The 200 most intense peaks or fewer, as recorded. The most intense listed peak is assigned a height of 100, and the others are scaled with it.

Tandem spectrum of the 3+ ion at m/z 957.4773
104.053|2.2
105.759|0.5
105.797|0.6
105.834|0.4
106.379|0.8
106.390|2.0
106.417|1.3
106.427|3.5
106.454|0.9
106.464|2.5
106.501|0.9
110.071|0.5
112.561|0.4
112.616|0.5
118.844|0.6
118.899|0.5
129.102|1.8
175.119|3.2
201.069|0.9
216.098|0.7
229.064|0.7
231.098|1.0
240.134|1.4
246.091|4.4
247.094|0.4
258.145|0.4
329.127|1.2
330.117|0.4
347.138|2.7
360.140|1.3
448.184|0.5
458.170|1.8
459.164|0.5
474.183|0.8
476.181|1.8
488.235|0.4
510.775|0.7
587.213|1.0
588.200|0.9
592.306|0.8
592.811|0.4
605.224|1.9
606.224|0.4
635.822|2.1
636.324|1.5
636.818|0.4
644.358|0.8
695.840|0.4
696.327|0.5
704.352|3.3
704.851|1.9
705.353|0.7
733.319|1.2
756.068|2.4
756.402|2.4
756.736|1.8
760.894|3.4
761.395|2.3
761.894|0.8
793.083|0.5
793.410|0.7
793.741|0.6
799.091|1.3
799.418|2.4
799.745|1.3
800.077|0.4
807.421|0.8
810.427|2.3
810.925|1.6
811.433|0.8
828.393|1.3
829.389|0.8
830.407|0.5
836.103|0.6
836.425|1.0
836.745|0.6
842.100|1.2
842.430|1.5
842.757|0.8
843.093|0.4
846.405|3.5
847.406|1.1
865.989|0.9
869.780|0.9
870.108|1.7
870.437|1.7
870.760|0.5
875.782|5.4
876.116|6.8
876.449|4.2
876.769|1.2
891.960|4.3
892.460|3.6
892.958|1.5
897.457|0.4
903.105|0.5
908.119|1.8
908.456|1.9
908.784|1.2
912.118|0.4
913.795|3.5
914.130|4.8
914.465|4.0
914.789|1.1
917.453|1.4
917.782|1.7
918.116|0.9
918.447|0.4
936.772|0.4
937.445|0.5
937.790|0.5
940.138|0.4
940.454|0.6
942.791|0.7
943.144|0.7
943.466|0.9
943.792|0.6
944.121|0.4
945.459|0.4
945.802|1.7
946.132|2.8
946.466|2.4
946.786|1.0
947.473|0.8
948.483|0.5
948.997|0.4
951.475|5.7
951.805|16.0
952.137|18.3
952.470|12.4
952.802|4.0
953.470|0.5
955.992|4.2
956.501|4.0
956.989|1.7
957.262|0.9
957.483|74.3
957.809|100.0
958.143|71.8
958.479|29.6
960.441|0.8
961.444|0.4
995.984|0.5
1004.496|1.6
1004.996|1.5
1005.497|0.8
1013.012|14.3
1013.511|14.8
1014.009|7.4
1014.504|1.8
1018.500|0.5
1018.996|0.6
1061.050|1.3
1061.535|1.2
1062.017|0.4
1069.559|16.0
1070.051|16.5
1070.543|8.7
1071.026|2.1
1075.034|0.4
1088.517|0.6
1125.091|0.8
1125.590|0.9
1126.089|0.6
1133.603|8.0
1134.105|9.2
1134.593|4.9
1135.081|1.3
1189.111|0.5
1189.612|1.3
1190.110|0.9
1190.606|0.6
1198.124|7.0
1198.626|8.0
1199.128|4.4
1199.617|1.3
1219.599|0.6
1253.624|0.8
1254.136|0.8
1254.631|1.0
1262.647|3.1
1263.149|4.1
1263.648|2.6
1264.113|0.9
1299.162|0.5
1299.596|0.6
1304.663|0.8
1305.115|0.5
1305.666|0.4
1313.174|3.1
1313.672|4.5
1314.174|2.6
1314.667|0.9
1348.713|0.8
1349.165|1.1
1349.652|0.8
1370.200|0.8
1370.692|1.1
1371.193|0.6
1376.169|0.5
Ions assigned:
952.137,precursor-NH3(3+) iso1
951.805,precursor-NH3(3+)
1069.559,y18(2+)
1013.511,y17(2+) iso1
1013.012,y17(2+)
952.470,precursor-NH3(3+) iso2
1134.105,y19(2+) iso1
1133.603,y19(2+)
1198.626,y20(2+) iso1
1014.009,y17(2+) iso2
1198.124,y20(2+)
876.116,y22(3+) iso1
951.475,precursor-H2O(3+)
875.782,y22(3+)
914.130,y23(3+) iso1
1313.672,y22(2+) iso1
1199.128,y20(2+) iso2
246.091,b2
891.960,y15(2+)
876.449,y22(3+) iso2
1263.149,y21(2+) iso1
952.802,precursor-NH3(3+) iso3
914.465,y23(3+) iso2
892.460,y15(2+) iso1
846.405,b7
913.795,y23(3+)
760.894,y13(2+)
704.352,y12(2+)
175.119,y1
1313.174,y22(2+)
1262.647,y21(2+)
347.138,b3
1263.648,y21(2+) iso2
1314.174,y22(2+) iso2
810.427,y14(2+)
761.395,y13(2+) iso1
104.053,M immonium
635.822,y11(2+)
704.851,y12(2+) iso1
605.224,b5
1014.504,y17(2+) iso3
476.181,b4
458.170,b4-H2O
810.925,y14(2+) iso1
1004.496,y17-NH3(2+)
892.958,y15(2+) iso2
636.324,y11(2+) iso1
842.430,y21(3+) iso1
1004.996,y17-NH3(2+) iso1
240.134,internal EK-H2O
1061.050,y18-NH3(2+)
828.393,b7-H2O
1189.612,y20-NH3(2+)
360.140,internal TEE
733.319,b6
329.127,b3-H2O
842.100,y21(3+)
847.406,b7 iso1
1370.692,y23(2+) iso1
587.213,b5-H2O
231.098,internal TE
1190.110,y20-NH3(2+) iso1
1314.667,y22(2+) iso3
1125.590,y19-NH3(2+) iso1
588.200,b5-NH3
811.433,y14(2+) iso2
960.441,b8
761.894,y13(2+) iso2
807.421,y7
1005.497,y17-NH3(2+) iso2
829.389,b7-H2O iso1
1304.663,y22-NH3(2+)
1125.091,y19-NH3(2+)
1370.200,y23(2+)
644.358,y6
474.183,internal NTEE
592.306,y10(2+)
705.353,y12(2+) iso2
510.775,y9(2+)
229.064,b2-NH3
216.098,internal NT
1371.193,y23(2+) iso2
1190.606,y20-NH3(2+) iso2
1126.089,y19-NH3(2+) iso2
110.071,H immonium
1189.111,y20-H2O(2+)
448.184,a4
961.444,b8 iso1
247.094,b2 iso1
606.224,b5 iso1
592.811,y10(2+) iso1
258.145,internal EK
695.840,y12-NH3(2+)
488.235,internal TEEK
Possible sequences: {"MNTEEKLNQYVLHSYGRYPMAAVR": 0.99}
Chemical formula: C126H196N36O37S2; Share of listed intensity explained: 41%; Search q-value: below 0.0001; Protein: Acetylornithine and succinylornithine aminotransferase (Amuc_0872, B2UQH0); Protein positions: 1-24; Taxon: Akkermansia muciniphila; Measured neutral mass: 2869.410 Da; Residues the ladder does not order: G16-R17, P19-V23

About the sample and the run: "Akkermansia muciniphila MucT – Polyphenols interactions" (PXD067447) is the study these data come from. organism=Akkermansia muciniphila ATCC BAA-835. The sample: strain: MucT (ATCC BAA-835); material: cells; medium: basal medium; treatment: vehicle control; time: 12 h. Digestion: trypsin. Acquisition details: instrument Orbitrap Exploris 480, fragmentation HCD.